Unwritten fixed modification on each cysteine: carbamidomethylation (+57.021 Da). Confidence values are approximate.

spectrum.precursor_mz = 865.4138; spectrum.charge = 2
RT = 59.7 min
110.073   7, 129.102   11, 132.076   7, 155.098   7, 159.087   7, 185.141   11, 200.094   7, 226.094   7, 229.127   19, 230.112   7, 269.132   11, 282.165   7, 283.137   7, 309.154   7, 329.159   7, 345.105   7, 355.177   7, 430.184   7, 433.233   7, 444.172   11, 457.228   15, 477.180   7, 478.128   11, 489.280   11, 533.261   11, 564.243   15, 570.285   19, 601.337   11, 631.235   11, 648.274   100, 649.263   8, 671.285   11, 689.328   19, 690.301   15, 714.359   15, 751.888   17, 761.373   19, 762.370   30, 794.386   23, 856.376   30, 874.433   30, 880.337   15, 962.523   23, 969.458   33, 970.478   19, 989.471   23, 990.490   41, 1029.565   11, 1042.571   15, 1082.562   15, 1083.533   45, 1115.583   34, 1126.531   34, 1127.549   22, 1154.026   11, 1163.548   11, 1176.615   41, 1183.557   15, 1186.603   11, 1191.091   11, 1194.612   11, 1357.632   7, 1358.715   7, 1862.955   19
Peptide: IDFDLHDLIPSCER (90%)
PTMs: only the fixed ones | Calculated mass: 1728.8141 Da | Bond coverage: 5 of 13 | Order taken from the database: I1-L5, P10-R14
Annotation: 110.07 immonium H, 648.27 y5, 761.37 y6, 856.38 b7, 874.43 y7, 969.46 b8, 989.47 y8, 1082.56 b9, 1126.53 y9

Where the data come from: Digestion was done with trypsin.